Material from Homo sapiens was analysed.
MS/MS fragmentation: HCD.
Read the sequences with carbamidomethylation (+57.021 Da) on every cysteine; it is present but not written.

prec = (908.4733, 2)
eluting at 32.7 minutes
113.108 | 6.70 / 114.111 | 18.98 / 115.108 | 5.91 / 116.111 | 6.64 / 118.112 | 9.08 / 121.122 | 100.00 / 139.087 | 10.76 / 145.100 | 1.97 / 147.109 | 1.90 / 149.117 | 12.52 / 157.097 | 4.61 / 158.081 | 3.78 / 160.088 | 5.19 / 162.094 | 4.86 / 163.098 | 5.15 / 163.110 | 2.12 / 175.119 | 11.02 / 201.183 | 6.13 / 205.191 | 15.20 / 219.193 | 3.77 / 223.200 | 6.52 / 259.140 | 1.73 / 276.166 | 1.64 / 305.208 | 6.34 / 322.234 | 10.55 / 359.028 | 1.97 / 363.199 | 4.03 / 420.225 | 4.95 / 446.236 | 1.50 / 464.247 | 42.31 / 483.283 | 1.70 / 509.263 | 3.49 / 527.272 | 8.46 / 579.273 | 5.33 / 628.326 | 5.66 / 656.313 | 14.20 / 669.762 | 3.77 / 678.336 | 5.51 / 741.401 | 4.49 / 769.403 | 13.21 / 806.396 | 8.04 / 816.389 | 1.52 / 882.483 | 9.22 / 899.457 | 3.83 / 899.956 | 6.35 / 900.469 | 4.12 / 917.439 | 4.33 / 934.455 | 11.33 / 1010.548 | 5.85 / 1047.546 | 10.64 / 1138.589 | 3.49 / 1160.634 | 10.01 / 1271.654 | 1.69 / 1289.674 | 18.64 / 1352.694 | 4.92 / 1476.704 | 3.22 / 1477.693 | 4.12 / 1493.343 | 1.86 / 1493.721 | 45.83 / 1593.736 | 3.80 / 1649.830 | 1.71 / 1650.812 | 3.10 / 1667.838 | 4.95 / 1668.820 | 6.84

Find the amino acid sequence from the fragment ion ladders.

Precursor m/z 908.4733, charge 2+, neutral mass 1814.932 Da.

Take water plus a proton (19.018) as the start and read the y series from the C-terminus:
y1 175.119: +156.101 = R
y2 276.166: +101.047 = T
y3 363.199: +87.033 = S
y4 464.247: +101.048 = T
y5 579.273: +115.026 = D
y6 678.336: +99.063 = V
y7 806.396: +128.060 = Q
y8 934.455: +128.059 = Q
y9 1047.546: +113.091 = L/I
y10 1160.634: +113.088 = L/I
y11 1289.674: +129.040 = E
The last y ion falls 526.27 short of MH+, which corresponds to a gap, left open

b ions, from the N-terminus, starting at a proton (1.007):
b ion 656.313: +655.306 = a gap, left open
b ion 769.403: +113.090 = L/I
b ion 882.483: +113.080 = L/I
b ion 1010.548: +128.065 = Q
b ion 1138.589: +128.041 = Q
b ion 1352.694: +214.105 = possibly D + V (order not shown)

Together the steps give <gap 526.27>ELLQQVDTSTR, with each open stretch written as its mass. L is written for L/I.

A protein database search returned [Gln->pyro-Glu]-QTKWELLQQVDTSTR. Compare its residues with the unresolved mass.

526.27 = [Gln->pyro-Glu]-QTKW (calculated 526.254)
The peptide's calculated mass is 1814.916 Da.

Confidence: almost certain
Fragment annotation:
464.247: y4
1289.674: y11
656.313: b5
769.403: b6
934.455: y8
175.119: y1
1047.546: y9
1160.634: y10
882.483: b7
806.396: y7
899.956: precursor-NH3(2+)
1010.548: b8
678.336: y6
579.273: y5
1352.694: b11
917.439: y8-NH3
363.199: y3
899.457: precursor-H2O(2+)
1138.589: b9
259.140: y2-NH3
1271.654: y11-H2O
276.166: y2
446.236: y4-H2O